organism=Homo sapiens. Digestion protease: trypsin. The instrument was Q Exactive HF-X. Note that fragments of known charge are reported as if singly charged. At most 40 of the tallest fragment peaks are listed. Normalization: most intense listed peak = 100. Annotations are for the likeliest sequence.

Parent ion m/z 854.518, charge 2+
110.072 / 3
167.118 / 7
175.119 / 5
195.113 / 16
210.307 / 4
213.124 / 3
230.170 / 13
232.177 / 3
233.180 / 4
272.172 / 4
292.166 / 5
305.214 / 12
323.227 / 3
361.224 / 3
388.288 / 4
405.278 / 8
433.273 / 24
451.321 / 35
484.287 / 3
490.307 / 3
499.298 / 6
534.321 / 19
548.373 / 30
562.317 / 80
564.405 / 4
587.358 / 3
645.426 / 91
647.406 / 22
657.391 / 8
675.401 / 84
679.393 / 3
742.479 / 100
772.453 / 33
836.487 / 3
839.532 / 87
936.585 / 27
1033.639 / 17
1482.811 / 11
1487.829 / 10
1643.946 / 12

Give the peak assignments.
451.321 y(1) +K[TMTpro]; 548.373 y(2) +P; 645.426 y(3) +P; 742.479 y(4) +P; 839.532 y(5) +P; 936.585 y(6) +P; 1033.639 y(7) +P; 433.273 b(1) +[TMTpro]-Q; 562.317 b(2) +E; 675.401 b(3) +L; 772.453 b(4) +P; 657.391 b(3)-H2O; 405.278 a(1); 534.321 a(2); 647.406 a(3); 167.118 PP-CO internal; 195.113 PP internal; 292.166 PPP internal; 305.214 whole tag

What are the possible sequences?
[TMTpro]-QELPPPPPPK[TMTpro] (confidence 0.99)

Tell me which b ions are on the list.
b1, b2, b3 and b4.

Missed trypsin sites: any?
No, none.

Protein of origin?
Utrophin (UTRN, P46939), residues 669 to 678.

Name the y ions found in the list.
y1, y2, y3, y4, y5, y6 and y7.